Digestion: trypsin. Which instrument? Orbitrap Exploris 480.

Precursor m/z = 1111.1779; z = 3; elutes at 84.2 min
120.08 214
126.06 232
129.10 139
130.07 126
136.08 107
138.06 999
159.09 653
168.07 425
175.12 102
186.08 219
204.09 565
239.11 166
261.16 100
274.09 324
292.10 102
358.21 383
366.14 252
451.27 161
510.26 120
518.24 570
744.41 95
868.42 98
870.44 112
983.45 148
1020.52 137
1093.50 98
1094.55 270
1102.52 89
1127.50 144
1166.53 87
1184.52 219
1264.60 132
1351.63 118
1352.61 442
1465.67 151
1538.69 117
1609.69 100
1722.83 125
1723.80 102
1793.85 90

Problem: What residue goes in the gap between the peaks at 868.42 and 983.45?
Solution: Observed 115.03, residue mass 115.03, matched to aspartate (D).

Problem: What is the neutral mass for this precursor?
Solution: 3330.512 Da, the result of (m/z minus 1.00728) times 3.

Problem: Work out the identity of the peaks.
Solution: Imm-F at 120.08; y1-H2O at 129.10; Imm-W at 159.09; b2 at 239.11; y2 at 261.16; y3 at 358.21; b4 at 451.27; y4 at 518.24; y6 at 744.41; b8 at 868.42; b9 at 983.45; y8 at 1020.52; b11 at 1127.50; b12-H2O at 1166.53; b12 at 1184.52; y10 at 1264.60; y11 at 1351.63; b14 at 1352.61; y12 at 1465.67; b15 at 1538.69; y15 at 1722.83; y16 at 1793.85

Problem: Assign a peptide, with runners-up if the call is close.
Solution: HTIVSENSDGSGPAWASGLNSN(deam)EFELIC(cam)PNK
Est. probability: 0.95

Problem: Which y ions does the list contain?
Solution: y2, y3, y4, y6, y8, y10, y11, y12, y15 and y16.

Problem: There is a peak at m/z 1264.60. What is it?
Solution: Peak m/z 1264.60 -> y10: the last 10 residues (NEFELICPNK), charge 1+.

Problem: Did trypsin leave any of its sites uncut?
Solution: Missed sites: 0.

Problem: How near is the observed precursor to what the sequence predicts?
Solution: By calculation the m/z is 1111.1772, which means an error of +0.6 ppm.